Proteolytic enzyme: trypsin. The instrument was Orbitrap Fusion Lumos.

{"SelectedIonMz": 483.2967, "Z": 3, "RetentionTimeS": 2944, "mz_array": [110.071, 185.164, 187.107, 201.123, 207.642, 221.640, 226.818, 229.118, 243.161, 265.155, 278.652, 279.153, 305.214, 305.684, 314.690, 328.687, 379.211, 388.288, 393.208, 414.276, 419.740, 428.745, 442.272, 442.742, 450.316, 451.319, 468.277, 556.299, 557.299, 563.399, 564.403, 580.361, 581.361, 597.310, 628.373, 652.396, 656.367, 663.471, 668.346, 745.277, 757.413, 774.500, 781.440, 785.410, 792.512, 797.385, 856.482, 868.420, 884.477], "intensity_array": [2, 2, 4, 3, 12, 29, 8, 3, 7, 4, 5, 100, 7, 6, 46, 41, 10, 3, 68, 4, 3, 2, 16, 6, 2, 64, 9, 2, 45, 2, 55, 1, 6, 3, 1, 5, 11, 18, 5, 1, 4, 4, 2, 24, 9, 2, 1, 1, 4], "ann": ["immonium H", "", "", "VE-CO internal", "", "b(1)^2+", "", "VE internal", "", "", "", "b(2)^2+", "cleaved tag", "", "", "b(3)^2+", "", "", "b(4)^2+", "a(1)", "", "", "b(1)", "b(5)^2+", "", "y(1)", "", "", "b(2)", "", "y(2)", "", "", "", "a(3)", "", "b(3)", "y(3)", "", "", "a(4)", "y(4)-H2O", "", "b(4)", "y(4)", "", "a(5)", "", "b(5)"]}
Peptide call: (tmtpro)-HDVEVLK(tmtpro), probability 0.99
PTMs: a TMTpro tag on the N-terminus and a TMTpro tag on K7
Elemental formula: C53[13C]14H112N12[15N]4O18
Precursor error: -0.6 ppm
Backbone bonds with an ion: 6 of 6
Order not shown by the fragments: none
Probable co-eluting peptide: (tmtpro)-YLAEADGIHR, charge 3, m/z 483.60; its peaks: 581.36: b(2), 597.31: y(5), 652.40: b(3), 668.35: y(6), 781.44: b(4), 797.39: y(7), 868.42: y(8)